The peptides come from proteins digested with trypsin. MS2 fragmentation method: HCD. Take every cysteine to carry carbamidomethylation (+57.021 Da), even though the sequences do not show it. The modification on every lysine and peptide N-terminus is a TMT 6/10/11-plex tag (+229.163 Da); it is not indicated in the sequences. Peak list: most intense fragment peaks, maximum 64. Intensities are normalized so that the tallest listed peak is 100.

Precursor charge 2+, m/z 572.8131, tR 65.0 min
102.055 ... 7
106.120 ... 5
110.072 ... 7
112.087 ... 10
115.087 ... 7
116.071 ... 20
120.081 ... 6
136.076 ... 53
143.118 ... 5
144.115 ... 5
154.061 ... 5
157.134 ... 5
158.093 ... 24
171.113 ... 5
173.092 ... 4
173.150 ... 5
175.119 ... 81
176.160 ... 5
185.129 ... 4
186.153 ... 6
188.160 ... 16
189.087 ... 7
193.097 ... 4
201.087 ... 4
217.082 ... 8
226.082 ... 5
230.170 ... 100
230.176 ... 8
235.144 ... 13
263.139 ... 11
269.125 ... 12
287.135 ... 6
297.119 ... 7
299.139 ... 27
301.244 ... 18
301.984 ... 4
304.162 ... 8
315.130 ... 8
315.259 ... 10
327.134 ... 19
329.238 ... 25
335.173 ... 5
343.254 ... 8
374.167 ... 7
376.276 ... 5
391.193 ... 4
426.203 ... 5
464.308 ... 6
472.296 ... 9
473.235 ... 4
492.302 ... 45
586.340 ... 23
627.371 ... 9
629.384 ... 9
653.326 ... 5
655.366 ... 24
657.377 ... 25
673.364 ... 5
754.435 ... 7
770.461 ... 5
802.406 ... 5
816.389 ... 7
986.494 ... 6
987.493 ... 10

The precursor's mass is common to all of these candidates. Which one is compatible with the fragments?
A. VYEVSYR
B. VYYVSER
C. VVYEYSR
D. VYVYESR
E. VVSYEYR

B, i.e. VYYVSER. Number of matched b and y ions: 5 for A, 9 for B, 3 for C, 7 for D and 3 for E.

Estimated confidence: 0.99
Identified fragments: 175.12 y1+, 304.16 y2+, 391.19 y3+, 653.33 y5+, 816.39 y6+, 329.24 b1+, 492.30 b2+, 655.37 b3+, 754.44 b4+, 158.09 y1-NH3+, 287.14 y2-NH3+, 374.17 y3-NH3+, 473.24 y4-NH3+, 301.24 a1+, 464.31 a2+, 627.37 a3+, 189.09 int. SE-CO, 217.08 int. SE, 235.14 int. YV-CO, 263.14 int. YV, 299.14 int. YY-CO, 327.13 int. YY, 426.20 int. YYV, 102.06 imm E, 112.09 imm R-NH3, 136.08 imm Y, 230.17 tag ion